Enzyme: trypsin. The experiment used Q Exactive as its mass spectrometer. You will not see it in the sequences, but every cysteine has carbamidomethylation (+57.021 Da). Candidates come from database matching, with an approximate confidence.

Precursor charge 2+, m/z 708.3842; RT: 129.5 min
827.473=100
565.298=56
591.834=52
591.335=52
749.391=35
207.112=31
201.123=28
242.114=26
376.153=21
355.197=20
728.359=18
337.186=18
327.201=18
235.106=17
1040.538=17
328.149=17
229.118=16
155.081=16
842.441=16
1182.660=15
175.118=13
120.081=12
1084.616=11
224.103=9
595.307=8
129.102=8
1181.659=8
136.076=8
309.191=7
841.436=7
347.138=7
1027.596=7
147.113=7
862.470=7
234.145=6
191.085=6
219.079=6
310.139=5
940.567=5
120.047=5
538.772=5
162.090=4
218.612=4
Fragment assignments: {"175.118": "y1 +R", "827.473": "y8", "940.567": "y9 +L", "1027.596": "y10 +S", "1084.616": "y11 +G", "1181.659": "y12 +P", "591.335": "y12++", "235.106": "b2 +SF", "207.112": "a2", "224.103": "internal-PGS-H2O", "242.114": "internal-PGS", "355.197": "internal-PGSL", "120.081": "imm(F)", "591.834": "y12++ 13C"}
Top hit: SFPGSLPNSAVALR
Reliability: good
Monoisotopic mass: 1414.7569 Da; Matched intensity: 48%; Bonds covered: 6 of 13; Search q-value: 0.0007; Source protein: Limiting CO2-inducible protein B/C beta carbonyic anhydrase domain-containing protein (THAPSDRAFT_1093, B8BPY6); Position in protein: 95-108; Order not fixed by the main ion series: S1-F2, P7-L13
Likely also present: DLM(+15.99)AQLYPSFSK (2+), giving y1 147.113, b2 229.118, y2 234.145, b3 376.153, y5 565.298, y6 728.359, y9 1040.538